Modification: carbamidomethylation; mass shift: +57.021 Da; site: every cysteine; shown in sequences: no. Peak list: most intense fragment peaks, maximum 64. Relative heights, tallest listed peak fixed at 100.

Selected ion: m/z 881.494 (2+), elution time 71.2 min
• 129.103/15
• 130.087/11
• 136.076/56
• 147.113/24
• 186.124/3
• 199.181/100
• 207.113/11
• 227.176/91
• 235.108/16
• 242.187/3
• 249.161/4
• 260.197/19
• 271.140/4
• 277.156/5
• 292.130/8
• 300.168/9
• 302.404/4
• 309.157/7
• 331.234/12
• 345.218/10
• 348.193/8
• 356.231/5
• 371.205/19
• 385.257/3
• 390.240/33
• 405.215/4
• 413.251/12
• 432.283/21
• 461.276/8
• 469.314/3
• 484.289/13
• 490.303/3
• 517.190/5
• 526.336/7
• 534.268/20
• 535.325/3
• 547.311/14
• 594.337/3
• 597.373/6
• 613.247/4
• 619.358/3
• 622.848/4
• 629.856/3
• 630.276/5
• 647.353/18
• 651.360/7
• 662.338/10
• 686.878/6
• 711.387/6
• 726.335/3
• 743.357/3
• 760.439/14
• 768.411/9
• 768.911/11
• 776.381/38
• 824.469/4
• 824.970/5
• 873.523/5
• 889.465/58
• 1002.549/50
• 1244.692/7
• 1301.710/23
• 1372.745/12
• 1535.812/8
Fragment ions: 147.113 [y1 +K] | 260.197 [y2 +L] | 331.234 [y3 +A] | 432.283 [y4 +T] | 547.311 [y5 +D] | 662.338 [y6 +D] | 776.381 [y7 +N] | 889.465 [y8 +L] | 1002.549 [y9 +I] | 1244.692 [y10 +K(gg)] | 622.848 [y10²⁺] | 1301.710 [y11 +G] | 651.360 [y11²⁺] | 1372.745 [y12 +A] | 686.878 [y12²⁺] | 1535.812 [y13 +Y] | 768.411 [y13²⁺] | 227.176 [b2 +LI] | 390.240 [b3 +Y] | 461.276 [b4 +A] | 760.439 [b6 +GK(gg)] | 873.523 [b7 +I] | 129.103 [y1-H2O] | 130.087 [y1-NH3] | 242.187 [y2-H2O] | 199.181 [a2] | 207.113 [internal-YA-CO] | 235.108 [internal-YA] | 249.161 [internal-IY-CO] | 277.156 [internal-IY] | 292.130 [internal-YAG] | 300.168 [internal-GK(gg)] | 348.193 [internal-IYA] | 356.231 [internal-K(gg)I] | 371.205 [internal-AGK(gg)] | 405.215 [internal-IYAG] | 413.251 [internal-GK(gg)I] | 469.314 [internal-K(gg)IL] | 484.289 [internal-AGK(gg)I] | 526.336 [internal-GK(gg)IL] | 534.268 [internal-YAGK(gg)] | 136.076 [immonium Y] | 768.911 [y13²⁺ isotope]
Top hit: LIYAGK(gg)ILNDDTALK
Confidence in the match: 0.99
Modifications: a diglycine remnant of ubiquitin on K6 | Molecular formula: C79H132N20O25 | Calculated monoisotopic mass: 1760.9672 Da | Bond coverage: 13 of 14 | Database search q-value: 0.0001 | From protein: UV excision repair protein RAD23 homolog B (RAD23B, P54727)

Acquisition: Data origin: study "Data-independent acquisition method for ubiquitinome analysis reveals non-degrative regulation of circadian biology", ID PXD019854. The specimen is from Homo sapiens. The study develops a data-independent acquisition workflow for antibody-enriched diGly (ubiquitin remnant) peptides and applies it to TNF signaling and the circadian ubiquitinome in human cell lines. Experimental condition: strain: U2OS; material: cells; treatment: MG132 (proteasome inhibitor); dose: 10 µM; time: 4 h; medium: DMEM with 10% fetal bovine serum; extract: diGly (K-ε-GG) antibody enrichment; fraction: pool P2. Peptides were generated by digestion with trypsin. Acquired on Q Exactive with HCD.